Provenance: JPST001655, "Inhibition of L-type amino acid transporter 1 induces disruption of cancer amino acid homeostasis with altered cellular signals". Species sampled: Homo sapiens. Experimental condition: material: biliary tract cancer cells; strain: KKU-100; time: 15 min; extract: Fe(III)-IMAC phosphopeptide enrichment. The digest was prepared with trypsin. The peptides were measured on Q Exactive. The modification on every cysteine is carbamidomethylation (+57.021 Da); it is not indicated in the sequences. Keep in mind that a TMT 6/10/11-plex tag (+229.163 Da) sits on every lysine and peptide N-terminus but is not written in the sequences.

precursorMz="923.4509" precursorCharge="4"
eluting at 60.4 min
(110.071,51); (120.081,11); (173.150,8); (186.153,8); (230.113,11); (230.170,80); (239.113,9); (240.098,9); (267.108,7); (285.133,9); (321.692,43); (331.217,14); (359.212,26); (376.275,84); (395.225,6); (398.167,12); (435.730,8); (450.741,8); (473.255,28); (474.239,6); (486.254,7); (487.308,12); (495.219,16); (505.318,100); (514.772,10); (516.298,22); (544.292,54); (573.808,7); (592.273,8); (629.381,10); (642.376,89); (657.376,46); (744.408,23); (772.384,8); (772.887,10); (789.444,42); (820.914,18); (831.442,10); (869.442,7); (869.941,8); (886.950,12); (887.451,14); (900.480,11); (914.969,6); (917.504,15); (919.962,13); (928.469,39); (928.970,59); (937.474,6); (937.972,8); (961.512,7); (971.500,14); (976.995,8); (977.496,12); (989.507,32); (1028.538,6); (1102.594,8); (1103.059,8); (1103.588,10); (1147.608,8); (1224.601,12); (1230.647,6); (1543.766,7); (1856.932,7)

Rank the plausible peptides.
ENALSSGTLQEEQRT[Phospho]PPPGQDTQQFHEK
Match probability: 99%

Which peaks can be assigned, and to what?
  110.071 immonium H
  120.081 immonium F
  230.113 TQ internal
  230.170 intact tag
  239.113 HE-CO internal
  267.108 HE internal
  285.133 FH internal
  321.692 y3++
  331.217 a1
  359.212 b1
  376.275 y1
  395.225 y4++
  398.167 PGQD internal
  450.741 y5-NH3++
  473.255 b2
  487.308 y2-H2O
  495.219 PPGQD internal
  505.318 y2
  514.772 y6-NH3++
  516.298 a3
  544.292 b3
  573.808 y7++
  592.273 PPPGQD internal
  629.381 a4
  642.376 y3
  657.376 b4
  744.408 b5
  772.384 y11++
  772.887 y11++ isotope
  789.444 y4
  820.914 y12++
  831.442 b6
  869.442 y13++
  869.941 y13++ isotope
  886.950 b14++
  887.451 b14++ isotope
  900.480 y5-NH3
  917.504 y5
  928.469 b15-H3PO4++
  928.970 b15-H3PO4++ isotope
  961.512 a8
  971.500 b8-H2O
  976.995 b16-H3PO4++
  977.496 b16-H3PO4++ isotope
  989.507 b8
  1028.538 y6-NH3
  1102.594 b9
  1103.588 b9 isotope
  1230.647 b10
  1543.766 y11

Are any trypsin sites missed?
Missed cleavages: 1; C-terminal to R14.

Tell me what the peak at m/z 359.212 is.
That's b1 at m/z 359.212, in other words the first residue (E), charge 1+.

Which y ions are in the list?
y1, y2, y3, y4, y5, y7, y11, y12 and y13.